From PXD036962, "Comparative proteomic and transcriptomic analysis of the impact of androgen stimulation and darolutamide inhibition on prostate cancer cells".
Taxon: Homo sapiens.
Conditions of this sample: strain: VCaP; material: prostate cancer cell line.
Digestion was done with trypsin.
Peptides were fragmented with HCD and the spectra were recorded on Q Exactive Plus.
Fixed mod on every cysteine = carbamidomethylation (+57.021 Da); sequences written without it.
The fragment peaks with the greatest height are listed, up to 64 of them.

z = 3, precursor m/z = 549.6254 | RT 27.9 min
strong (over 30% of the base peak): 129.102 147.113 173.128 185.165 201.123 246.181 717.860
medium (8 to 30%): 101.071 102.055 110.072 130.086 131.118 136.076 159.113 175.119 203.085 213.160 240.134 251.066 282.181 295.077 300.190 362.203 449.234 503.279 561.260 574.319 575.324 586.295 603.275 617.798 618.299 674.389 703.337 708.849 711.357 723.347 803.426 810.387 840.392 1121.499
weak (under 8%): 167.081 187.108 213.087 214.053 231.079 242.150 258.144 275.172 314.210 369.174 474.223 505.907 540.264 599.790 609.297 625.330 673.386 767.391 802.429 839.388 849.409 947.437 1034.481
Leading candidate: IVSLLSSHSHHSSQK
Probability correct: 99%
Theoretical neutral mass: 1645.8536 Da; Explained intensity: 62%; Bonds covered: 14 of 14; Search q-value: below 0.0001; Precursor neutral mass: 1645.854 Da; Order taken from the database: none
Ions assigned: 101.071 -> imm. Q | 110.072 -> imm. H | 129.102 -> y1-H2O | 130.086 -> y1-NH3 | 147.113 -> y1 | 159.113 -> int(VS-CO) | 173.128 -> int(SL-CO) | 185.165 -> a2 | 187.108 -> int(VS) | 201.123 -> int(SL) | 213.160 -> b2 | 258.144 -> y2-NH3 | 275.172 -> y2 | 282.181 -> b3-H2O | 300.190 -> b3 | 362.203 -> y3 | 449.234 -> y4 | 474.223 -> y8²⁺ | 561.260 -> y10²⁺ | 586.295 -> y5 | 609.297 -> y11-NH3²⁺ | 617.798 -> y11²⁺ | 618.299 -> y11²⁺ M+1 | 708.849 -> y13-H2O²⁺ | 717.860 -> y13²⁺ | 723.347 -> y6 | 767.391 -> y14²⁺ | 810.387 -> y7 | 947.437 -> y8 | 1034.481 -> y9 | 1121.499 -> y10